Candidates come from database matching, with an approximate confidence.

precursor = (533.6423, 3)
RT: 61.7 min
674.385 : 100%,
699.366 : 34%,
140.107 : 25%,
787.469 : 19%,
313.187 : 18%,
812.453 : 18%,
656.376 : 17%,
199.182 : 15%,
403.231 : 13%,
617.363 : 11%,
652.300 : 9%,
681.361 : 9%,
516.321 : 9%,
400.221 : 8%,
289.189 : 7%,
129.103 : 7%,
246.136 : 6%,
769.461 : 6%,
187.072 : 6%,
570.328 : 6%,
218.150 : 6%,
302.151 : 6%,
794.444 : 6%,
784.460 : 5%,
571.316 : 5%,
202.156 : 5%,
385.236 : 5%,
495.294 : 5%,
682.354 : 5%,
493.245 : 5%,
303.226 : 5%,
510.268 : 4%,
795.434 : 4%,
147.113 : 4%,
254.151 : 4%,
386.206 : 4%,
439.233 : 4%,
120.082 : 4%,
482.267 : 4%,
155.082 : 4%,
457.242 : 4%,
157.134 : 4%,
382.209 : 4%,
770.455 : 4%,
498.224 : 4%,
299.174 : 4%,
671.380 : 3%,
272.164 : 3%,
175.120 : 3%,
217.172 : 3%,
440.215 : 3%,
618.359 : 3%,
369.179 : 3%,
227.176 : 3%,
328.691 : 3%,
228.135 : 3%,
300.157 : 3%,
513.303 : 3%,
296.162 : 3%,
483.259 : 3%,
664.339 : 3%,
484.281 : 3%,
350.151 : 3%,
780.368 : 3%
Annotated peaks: y1-H2O at 129.103 | y1 at 147.113 | a1 at 157.134 | GE internal at 187.072 | LI-CO internal at 199.182 | y2 at 218.150 | LI internal at 227.176 | LN internal at 228.135 | y3-NH3 at 272.164 | y3 at 289.189 | b2-NH3 at 296.162 | LNA internal at 299.174 | LGE internal at 300.157 | b2 at 313.187 | y7-H2O++ at 328.691 | b3-H2O at 382.209 | y8-H2O++ at 385.236 | y4-NH3 at 386.206 | b3 at 400.221 | y4 at 403.231 | b4-H2O at 495.294 | b4 at 513.303 | y5 at 516.321 | b5 at 570.328 | y6 at 617.363 | y7-H2O at 656.376 | y7 at 674.385 | b6-H2O at 681.361 | b6 at 699.366 | y8-H2O at 769.461 | a7 at 784.460 | y8 at 787.469 | b7-H2O at 794.444 | b7-NH3 at 795.434 | b7 at 812.453
Best candidate: (prop)-KQSLGELIGTLNAAK
Match confidence: 0.50
Close rivals: K(prop)QSLGELIGTLNAAK, probability 0.40
Same sequence; the site is what is uncertain.
Source protein: Triosephosphate isomerase (TPI1, P60174)
Protein positions: 19-33
Organism: Homo sapiens

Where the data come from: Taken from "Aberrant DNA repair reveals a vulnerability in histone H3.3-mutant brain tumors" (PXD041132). Taxon: Homo sapiens. Sample details: strain: U2OS; material: cells (histone gel bands from total extract). For digestion, trypsin was used. Acquisition details: instrument Q Exactive HF, fragmentation HCD.